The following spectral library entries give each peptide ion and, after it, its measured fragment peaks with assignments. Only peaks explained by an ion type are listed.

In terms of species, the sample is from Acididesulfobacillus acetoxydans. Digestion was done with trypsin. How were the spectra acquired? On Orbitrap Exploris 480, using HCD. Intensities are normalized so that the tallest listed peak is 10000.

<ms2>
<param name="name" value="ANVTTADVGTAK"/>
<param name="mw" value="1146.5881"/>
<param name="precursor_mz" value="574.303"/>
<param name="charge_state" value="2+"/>
<mzs>129.103 130.087 147.113 169.061 186.088 201.124 285.155 376.221 475.287 590.315 661.351 762.405 863.453 962.519</mzs>
<intensities>9358 1193 1148 1918 10000 1126 1167 2116 1985 1891 2829 6734 8853 2886</intensities>
<assignment>"y1-18" "y1-17" "y1" "b2-17" "b2" "y2-17" "b3" "y4" "y5" "y6" "y7" "y8" "y9" "y10"</assignment>
</ms2>
Match confidence: confident

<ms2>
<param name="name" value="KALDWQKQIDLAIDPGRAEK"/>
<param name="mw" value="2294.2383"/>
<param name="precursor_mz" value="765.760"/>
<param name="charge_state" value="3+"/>
<mzs>101.071 102.056 129.103 130.087 147.114 200.142 613.835 614.334 657.367 670.374 705.893 742.387 754.395 760.078 760.413 772.394 819.949 870.474 885.480 956.519 1184.632</mzs>
<intensities>1322 1417 8647 1162 2420 1124 1704 2024 10000 1832 1638 1400 1075 1562 2540 2549 1367 1210 2418 1947 1149</intensities>
<assignment>"Q immonium" "E immonium" "y1-18" "y1-17" "y1" "b2" "b10^2+" "b5" "y6" "b11^2+" "b12^2+" "b6" "y7-18" "precursor-17^3+" "precursor-17^3+ isotope" "y7" "b14^2+" "b7" "y8" "y9" "y11"</assignment>
</ms2>
Match confidence: confident

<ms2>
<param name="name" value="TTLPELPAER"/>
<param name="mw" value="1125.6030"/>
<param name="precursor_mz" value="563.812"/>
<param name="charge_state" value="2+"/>
<mzs>175.121 185.093 199.109 203.104 227.103 298.179 340.191 406.221 455.231 462.764 472.253 585.338 714.386 811.435 924.521</mzs>
<intensities>776 2386 535 1388 1586 1449 895 3630 371 603 3042 2019 1483 10000 843</intensities>
<assignment>"y1" "b2-18" "internal-PE-28" "b2" "internal-PE" "b3-18" "internal-LPE" "y7^2+" "y4-17" "y8^2+" "y4" "y5" "y6" "y7" "y8"</assignment>
</ms2>
Match confidence: confident